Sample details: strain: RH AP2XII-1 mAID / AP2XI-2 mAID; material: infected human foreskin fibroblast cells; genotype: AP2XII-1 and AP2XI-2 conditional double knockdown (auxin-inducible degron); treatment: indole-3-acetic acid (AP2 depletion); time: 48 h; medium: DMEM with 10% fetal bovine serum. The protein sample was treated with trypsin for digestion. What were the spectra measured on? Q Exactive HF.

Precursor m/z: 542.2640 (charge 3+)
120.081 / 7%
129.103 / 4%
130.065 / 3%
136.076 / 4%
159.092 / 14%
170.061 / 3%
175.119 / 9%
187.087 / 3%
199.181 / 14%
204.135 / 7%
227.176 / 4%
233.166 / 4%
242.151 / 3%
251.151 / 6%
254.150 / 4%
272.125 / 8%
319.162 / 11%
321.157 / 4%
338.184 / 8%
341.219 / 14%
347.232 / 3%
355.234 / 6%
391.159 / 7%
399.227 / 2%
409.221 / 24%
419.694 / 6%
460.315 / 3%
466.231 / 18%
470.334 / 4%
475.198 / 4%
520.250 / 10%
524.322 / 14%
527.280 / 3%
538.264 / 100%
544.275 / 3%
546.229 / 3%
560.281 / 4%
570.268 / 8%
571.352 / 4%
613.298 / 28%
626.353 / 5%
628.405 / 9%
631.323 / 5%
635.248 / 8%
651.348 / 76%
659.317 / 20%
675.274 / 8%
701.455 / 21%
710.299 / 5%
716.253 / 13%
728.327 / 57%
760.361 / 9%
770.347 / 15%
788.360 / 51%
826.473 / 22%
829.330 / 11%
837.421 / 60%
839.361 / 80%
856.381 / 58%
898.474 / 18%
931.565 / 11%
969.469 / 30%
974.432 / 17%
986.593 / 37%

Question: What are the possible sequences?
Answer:
1. IHSSYAEWLEAYR | confident

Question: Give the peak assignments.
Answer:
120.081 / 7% unknown
129.103 / 4% unknown
130.065 / 3% unknown
136.076 / 4% immonium Y
159.092 / 14% immonium W
170.061 / 3% unknown
175.119 / 9% y1
187.087 / 3% unknown
199.181 / 14% unknown
204.135 / 7% unknown
227.176 / 4% unknown
233.166 / 4% unknown
242.151 / 3% unknown
251.151 / 6% b2
254.150 / 4% unknown
272.125 / 8% unknown
319.162 / 11% unknown
321.157 / 4% y2-17
338.184 / 8% b3
341.219 / 14% unknown
347.232 / 3% unknown
355.234 / 6% unknown
391.159 / 7% unknown
399.227 / 2% unknown
409.221 / 24% y3
419.694 / 6% unknown
460.315 / 3% unknown
466.231 / 18% unknown
470.334 / 4% unknown
475.198 / 4% int. HSSY
520.250 / 10% y4-18
524.322 / 14% unknown
527.280 / 3% unknown
538.264 / 100% y4
544.275 / 3% unknown
546.229 / 3% unknown
560.281 / 4% unknown
570.268 / 8% b5-18
571.352 / 4% unknown
613.298 / 28% unknown
626.353 / 5% unknown
628.405 / 9% unknown
631.323 / 5% a6
635.248 / 8% unknown
651.348 / 76% y5
659.317 / 20% b6
675.274 / 8% unknown
701.455 / 21% unknown
710.299 / 5% unknown
716.253 / 13% unknown
728.327 / 57% unknown
760.361 / 9% a7
770.347 / 15% b7-18
788.360 / 51% b7
826.473 / 22% unknown
829.330 / 11% unknown
837.421 / 60% y6
839.361 / 80% unknown
856.381 / 58% unknown
898.474 / 18% unknown
931.565 / 11% unknown
969.469 / 30% unknown
974.432 / 17% b8
986.593 / 37% unknown

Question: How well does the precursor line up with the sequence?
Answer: By calculation the m/z is 542.2633, which means an error of +1.2 ppm.

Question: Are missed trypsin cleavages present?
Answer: There are none.

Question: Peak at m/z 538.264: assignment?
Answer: The ion y4 gives the peak at m/z 538.264; it corresponds to the last 4 residues (EAYR), charge 1+.